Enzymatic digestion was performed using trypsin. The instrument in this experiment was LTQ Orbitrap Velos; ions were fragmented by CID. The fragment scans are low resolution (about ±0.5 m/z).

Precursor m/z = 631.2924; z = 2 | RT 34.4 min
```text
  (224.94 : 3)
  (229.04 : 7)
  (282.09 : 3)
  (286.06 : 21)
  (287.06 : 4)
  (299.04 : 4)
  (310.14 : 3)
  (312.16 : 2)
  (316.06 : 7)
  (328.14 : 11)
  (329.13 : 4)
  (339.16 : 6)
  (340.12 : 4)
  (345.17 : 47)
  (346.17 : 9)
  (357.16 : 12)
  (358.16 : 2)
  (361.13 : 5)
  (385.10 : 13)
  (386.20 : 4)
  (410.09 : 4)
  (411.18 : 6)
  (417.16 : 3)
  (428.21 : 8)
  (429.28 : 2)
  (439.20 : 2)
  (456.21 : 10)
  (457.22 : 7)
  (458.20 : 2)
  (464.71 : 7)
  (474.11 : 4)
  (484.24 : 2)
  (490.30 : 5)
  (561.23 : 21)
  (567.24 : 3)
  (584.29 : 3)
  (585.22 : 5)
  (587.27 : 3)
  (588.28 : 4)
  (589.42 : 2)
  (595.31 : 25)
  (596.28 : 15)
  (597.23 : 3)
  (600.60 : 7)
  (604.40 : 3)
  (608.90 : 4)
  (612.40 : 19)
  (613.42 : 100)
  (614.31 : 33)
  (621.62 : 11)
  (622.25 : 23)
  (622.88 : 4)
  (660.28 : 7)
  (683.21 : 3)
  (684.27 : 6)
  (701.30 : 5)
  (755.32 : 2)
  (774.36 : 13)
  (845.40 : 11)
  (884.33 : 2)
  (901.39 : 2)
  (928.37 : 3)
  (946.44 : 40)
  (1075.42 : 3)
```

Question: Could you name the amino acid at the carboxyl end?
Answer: Arginine, R.

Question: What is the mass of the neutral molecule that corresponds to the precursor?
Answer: M = (m/z − 1.00728) × 2 = 1260.570 Da.

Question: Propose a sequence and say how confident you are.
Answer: WETANVAEGER (confidence 0.99)

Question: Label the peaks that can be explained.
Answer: y3 = 361.13, y4 = 490.30, y5 = 561.23, y6 = 660.28, y7 = 774.36, y8 = 845.40, y9 = 946.44, y10 = 1075.42, b2 = 316.06, b3 = 417.16, b6 = 701.30, b8 = 901.39, y2-H2O = 286.06, y9-H2O = 928.37, b5-H2O = 584.29, b5-NH3 = 585.22, b6-H2O = 683.21, b6-NH3 = 684.27, b7-NH3 = 755.32, b8-NH3 = 884.33, precursor-H2O^2 = 622.25

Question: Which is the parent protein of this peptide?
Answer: MHC class I antigen heavy chain (Q95HD5), residues 141 to 151; number of other genes with the same peptide: 3.